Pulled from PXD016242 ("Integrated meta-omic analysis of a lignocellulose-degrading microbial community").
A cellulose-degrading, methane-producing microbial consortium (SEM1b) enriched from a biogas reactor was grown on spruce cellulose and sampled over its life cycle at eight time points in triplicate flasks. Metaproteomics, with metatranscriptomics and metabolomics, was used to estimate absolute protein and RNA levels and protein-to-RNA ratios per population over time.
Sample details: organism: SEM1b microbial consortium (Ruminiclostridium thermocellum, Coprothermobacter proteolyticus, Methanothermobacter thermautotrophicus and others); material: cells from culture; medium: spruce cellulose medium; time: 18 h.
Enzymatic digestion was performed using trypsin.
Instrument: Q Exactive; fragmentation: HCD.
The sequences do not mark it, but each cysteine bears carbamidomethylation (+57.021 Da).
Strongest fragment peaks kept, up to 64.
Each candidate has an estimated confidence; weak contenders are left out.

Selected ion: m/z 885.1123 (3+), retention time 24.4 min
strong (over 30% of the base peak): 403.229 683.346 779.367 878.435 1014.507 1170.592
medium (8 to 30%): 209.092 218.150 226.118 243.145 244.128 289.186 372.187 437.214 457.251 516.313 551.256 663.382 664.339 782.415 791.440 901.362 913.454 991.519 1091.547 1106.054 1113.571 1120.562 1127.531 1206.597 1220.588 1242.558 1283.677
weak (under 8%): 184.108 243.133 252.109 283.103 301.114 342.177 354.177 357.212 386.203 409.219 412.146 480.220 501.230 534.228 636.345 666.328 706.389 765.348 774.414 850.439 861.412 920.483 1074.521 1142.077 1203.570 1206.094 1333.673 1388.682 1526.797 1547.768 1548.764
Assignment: NKEENGNDLIDKIGVTMVPEGPAGR
Reliability: 99%
Error: -1.0 ppm
Explained intensity: 50%
Bond coverage: 15 of 24
Protein match: Extracellular solute-binding protein family 1 (Cthe_1020, A3DE73)
Residues: 304-328
Species: Acetivibrio thermocellus
Residues the ladder does not order: N1-K2, N5-G6, N7-D8, P19-E20, G21-R25
What each peak is: 457.251: y5, 683.346: y7, 342.177: y7^2+, 782.415: y8, 913.454: y9, 1014.507: y10, 1113.571: y11, 1170.592: y12, 1283.677: y13, 706.389: y14^2+, 1526.797: y15, 991.519: y19^2+, 1206.094: y23^2+, 243.145: b2, 372.187: b3, 501.230: b4, 901.362: b8, 1127.531: b10, 1242.558: b11, 226.118: b2-NH3, 354.177: b3-H2O, 244.128: DK internal, 283.103: ENG-H2O internal, 301.114: ENG internal, 357.212: IDK internal, 1206.597: y23^2+ isotope